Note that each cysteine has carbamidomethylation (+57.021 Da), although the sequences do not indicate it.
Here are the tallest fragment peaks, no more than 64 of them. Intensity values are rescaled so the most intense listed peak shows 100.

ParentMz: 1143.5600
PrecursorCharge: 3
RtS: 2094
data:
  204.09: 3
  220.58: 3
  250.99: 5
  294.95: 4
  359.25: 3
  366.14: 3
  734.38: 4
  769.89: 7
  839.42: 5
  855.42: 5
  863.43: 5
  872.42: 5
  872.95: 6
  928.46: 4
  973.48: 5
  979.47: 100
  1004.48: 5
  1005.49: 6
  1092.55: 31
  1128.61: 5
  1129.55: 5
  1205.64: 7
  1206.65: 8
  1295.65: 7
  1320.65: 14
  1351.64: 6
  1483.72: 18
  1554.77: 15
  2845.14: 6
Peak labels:
  979.47 y8
  1092.55 y9
  1483.72 y12
  1554.77 y13
  1320.65 y11
  1295.65 b12
  1205.64 y10
  863.43 b16-H2O^2
  872.42 b16^2
  973.48 b18^2
Likeliest peptide: GFDPVSTVLHELTFQ[Deamidated]AMAYDLLPIENDTYK
P(correct): 80%
Other contenders: GFDPVSTVLHELTFQAMAYDLLPIENDTYK at M+1, probability 10%
Deamidation and a 13C precursor both add about 1 Da.
Protein match: Syntaxin-binding protein 3 (STXBP3, O00186) | Position in protein: 241-270 | Species: Homo sapiens | Measured neutral mass: 3427.658 Da

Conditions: Biological source: Homo sapiens. Proteolysis: trypsin. Ions fragmented via HCD.